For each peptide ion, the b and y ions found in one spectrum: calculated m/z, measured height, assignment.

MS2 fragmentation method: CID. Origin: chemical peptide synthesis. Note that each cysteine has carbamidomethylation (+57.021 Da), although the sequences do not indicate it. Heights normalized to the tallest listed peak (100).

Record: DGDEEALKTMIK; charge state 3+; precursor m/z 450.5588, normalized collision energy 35
147.113   3 (y1)
173.056   8 (b2)
246.646   2 (y4(2+))
260.197   4 (y2)
288.083   6 (b3)
310.694   12 (y5(2+))
367.236   10 (y6(2+))
391.237   5 (y3)
402.754   16 (y7(2+))
417.125   2 (b4)
429.696   3 (b8(2+))
467.276   25 (y8(2+))
492.285   17 (y4)
531.797   75 (y9(2+))
546.168   7 (b5)
589.310   100 (y10(2+))
602.282   2 (b11(2+))
617.821   35 (y11(2+))
620.380   2 (y5)
730.289   1 (b7)
804.501   1 (y7)

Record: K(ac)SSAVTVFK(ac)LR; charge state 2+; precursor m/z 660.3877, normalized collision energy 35
258.145   9 (b2)
288.203   9 (y2)
345.177   10 (b3)
416.214   7 (b4)
452.784   2 (y7(2+))
458.309   18 (y3)
488.303   1 (y8(2+))
515.282   30 (b5)
575.335   3 (y10(2+))
605.377   65 (y4)
616.330   9 (b6)
704.445   21 (y5)
715.398   12 (b7)
805.493   100 (y6)
862.467   6 (b8)
904.561   35 (y7)
975.599   11 (y8)
1032.572   6 (b9)
1062.631   33 (y9)
1145.656   7 (b10)
1149.663   3 (y10)

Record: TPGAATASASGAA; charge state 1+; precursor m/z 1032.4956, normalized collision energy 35
398.203   3 (b5)
463.215   3 (y6)
499.251   2 (b6)
534.252   9 (y7)
570.288   11 (b7)
635.299   7 (y8)
657.320   6 (b8)
706.337   3 (y9)
728.357   24 (b9)
777.374   2 (y10)
815.389   16 (b10)
834.395   14 (y11)
872.411   16 (b11)
931.448   6 (y12)
943.448   100 (b12)